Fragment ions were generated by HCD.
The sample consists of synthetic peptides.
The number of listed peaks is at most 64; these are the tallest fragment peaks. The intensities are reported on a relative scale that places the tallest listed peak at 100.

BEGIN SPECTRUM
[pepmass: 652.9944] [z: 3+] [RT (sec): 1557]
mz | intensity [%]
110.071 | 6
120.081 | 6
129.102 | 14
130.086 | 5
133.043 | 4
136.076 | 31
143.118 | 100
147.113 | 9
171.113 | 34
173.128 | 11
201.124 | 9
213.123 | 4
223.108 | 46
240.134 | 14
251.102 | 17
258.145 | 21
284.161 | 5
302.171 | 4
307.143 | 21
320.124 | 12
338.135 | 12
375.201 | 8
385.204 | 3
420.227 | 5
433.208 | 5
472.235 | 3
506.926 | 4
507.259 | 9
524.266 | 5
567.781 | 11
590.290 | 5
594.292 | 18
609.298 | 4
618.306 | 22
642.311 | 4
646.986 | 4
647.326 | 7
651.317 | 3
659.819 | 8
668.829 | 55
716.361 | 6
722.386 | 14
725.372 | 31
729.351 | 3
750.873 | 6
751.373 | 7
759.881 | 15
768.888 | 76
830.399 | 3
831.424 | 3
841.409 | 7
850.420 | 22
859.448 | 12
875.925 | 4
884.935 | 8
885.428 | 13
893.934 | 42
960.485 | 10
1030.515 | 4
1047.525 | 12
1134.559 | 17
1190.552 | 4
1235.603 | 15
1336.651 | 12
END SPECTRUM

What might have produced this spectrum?
- GLSYSLTTSSTHKSSLC[+57.0215]K (high, 99%)

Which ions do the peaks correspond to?
110.071: imm H, 129.102: y1-H2O, 130.086: y1-NH3, 133.043: imm C(cam), 136.076: imm Y, 143.118: a2, 147.113: y1, 171.113: b2, 173.128: int LS-CO, 201.124: int LS, 223.108: int SY-CO, 240.134: b3-H2O, 251.102: int SY, 258.145: b3, 284.161: int SLT-H2O, 302.171: int SLT, 307.143: y2, 320.124: int SYS-H2O, 338.135: int SYS, 420.227: y3, 472.235: y8-NH3++, 507.259: y4, 524.266: y9++, 567.781: y10++, 594.292: y5, 609.298: b12-H2O++, 646.986: p-H2O+++, 647.326: p-H2O+++ M+1, 659.819: y12-H2O++, 668.829: y12++, 716.361: y13-H2O++, 725.372: y13++, 759.881: y14-H2O++, 768.888: y14++, 841.409: y15-H2O++, 850.420: y15++, 859.448: y7, 884.935: y16-H2O++, 885.428: y16-NH3++, 893.934: y16++, 960.485: y8, 1047.525: y9, 1134.559: y10, 1336.651: y12